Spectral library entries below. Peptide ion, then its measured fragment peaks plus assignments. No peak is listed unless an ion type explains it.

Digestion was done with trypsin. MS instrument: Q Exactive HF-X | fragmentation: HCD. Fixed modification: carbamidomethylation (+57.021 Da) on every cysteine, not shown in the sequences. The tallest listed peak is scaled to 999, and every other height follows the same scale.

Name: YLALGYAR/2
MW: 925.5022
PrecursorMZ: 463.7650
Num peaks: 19
136.078 865 immonium Y
157.136 58 int(LA-CO)
158.095 15 y(1)-NH3
175.122 78 y(1)
185.131 48 int(LA)
221.096 20 int(GY)
229.131 26 y(2)-NH3
242.154 16 int(ALG)
246.160 15 y(2)
249.163 794 a(2)
277.159 342 b(2)
348.197 115 b(3)
409.225 24 y(3)
449.218 29 y(4)-NH3
466.248 315 y(4)
579.333 295 y(5)
633.344 24 y(6)-NH3
650.371 999 y(6)
763.457 135 y(7)
Estimated confidence: very strong